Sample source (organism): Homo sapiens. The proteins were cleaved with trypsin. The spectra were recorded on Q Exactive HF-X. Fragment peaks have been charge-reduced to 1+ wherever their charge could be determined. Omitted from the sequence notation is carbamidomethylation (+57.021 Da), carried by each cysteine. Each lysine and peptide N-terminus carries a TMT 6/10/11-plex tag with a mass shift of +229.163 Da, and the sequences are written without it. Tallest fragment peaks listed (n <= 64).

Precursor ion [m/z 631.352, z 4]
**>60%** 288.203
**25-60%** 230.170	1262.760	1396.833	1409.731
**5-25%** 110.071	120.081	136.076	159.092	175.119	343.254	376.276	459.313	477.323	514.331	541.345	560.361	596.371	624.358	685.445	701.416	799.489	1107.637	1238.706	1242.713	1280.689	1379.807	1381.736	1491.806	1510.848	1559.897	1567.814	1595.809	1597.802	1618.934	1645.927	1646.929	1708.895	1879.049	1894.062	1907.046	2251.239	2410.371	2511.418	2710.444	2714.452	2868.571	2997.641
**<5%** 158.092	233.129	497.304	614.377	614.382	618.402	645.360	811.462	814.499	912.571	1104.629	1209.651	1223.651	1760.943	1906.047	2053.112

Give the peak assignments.
376.28 y1; 477.32 y2; 614.38 y3; 701.42 y4; 814.50 y5; 1242.71 y8; 1209.65 b6; 1280.69 b7; 1409.73 b8; 1595.81 b9; 1708.90 b10; 459.31 y2-18; 596.37 y3-18; 1381.74 a8; 1567.81 a9; 110.07 imm H; 136.08 imm Y; 159.09 imm W; 230.17 whole tag

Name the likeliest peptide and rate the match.
EDYKNTAEWLLSHTK - 0.99